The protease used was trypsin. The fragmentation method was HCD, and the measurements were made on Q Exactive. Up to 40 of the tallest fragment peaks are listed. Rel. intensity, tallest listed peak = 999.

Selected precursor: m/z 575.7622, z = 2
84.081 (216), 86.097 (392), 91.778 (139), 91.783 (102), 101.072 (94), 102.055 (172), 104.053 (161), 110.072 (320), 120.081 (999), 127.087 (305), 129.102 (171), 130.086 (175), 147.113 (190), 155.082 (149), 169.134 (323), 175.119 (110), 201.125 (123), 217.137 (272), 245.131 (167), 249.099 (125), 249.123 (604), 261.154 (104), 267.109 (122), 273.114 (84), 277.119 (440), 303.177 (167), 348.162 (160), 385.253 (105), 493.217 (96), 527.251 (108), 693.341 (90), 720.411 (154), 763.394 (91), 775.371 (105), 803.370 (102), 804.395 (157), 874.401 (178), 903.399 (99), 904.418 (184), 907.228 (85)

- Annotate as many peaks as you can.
  147.11: y1 +K
261.15: y2 +N
527.25: y4 +HE
803.37: y6 +FE
874.40: y7 +A
277.12: b2 +FE
348.16: b3 +A
129.10: y1-H2O
130.09: y1-NH3
493.22: y8-H2O^2
249.12: a2
249.10: int(EH-H2O)
267.11: int(EH)
84.08: imm. K-NH3
102.06: imm. E
110.07: imm. H
120.08: imm. F

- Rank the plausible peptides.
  {"FEAFEHENK": 0.99}

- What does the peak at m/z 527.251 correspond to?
  The signal at m/z 527.251 corresponds to y4, namely the last 4 residues (HENK), charge 1+.

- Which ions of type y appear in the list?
  y1, y2, y4, y6 and y7.